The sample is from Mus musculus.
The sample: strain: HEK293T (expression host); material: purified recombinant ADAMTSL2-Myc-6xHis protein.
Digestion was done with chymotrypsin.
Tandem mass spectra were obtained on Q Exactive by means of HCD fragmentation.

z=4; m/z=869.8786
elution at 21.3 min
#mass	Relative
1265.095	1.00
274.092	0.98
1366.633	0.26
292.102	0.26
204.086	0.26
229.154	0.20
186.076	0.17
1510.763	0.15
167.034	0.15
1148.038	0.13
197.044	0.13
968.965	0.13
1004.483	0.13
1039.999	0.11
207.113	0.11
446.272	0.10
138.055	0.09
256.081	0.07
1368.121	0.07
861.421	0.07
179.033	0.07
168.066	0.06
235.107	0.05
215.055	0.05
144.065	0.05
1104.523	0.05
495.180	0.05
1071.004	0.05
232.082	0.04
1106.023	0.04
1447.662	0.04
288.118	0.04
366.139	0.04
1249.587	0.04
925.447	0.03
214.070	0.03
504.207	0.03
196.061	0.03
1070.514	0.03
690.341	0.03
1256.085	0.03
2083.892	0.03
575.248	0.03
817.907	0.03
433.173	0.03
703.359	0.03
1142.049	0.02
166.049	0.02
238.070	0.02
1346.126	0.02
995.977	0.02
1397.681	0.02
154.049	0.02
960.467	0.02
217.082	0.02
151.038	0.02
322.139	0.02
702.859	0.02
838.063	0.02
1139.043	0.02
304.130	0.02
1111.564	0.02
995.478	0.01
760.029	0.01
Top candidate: SFSEAASQSTESTERQELDSARL + O-linked sugar of composition HexNAc1Hex1NeuAc2 (+947.323 Da) (site open), fairly confident, 90%
Observed mass: 3475.485 Da
Ions assigned: 446.272 (y4), 702.859 (y12++), 817.907 (y14++ +TE), 861.421 (y15++ +S), 925.447 (y16++ +Q), 968.965 (y17++ +S), 1004.483 (y18++ +A), 1039.999 (y19++ +A), 1104.523 (y20++ +E), 1148.038 (y21++ +S), 235.107 (b2 +SF), 322.139 (b3 +S), 2083.892 (b19), 995.478 (y18-H2O++), 995.977 (y18-NH3++), 1139.043 (y21-H2O++), 304.130 (b3-H2O), 433.173 (b4-H2O), 504.207 (b5-H2O), 575.248 (b6-H2O), 207.113 (a2), 138.055 (oxonium HexNAc fragment), 144.065 (oxonium HexNAc fragment), 168.066 (oxonium HexNAc-2H2O), 186.076 (oxonium HexNAc-H2O), 204.086 (oxonium HexNAc), 274.092 (oxonium NeuAc-H2O), 292.102 (oxonium NeuAc), 366.139 (oxonium HexHexNAc), 1265.095 (Y0++), 1366.633 (Y1++), 217.082 (SE internal), 288.118 (SEA internal), 703.359 (y12++ M+1)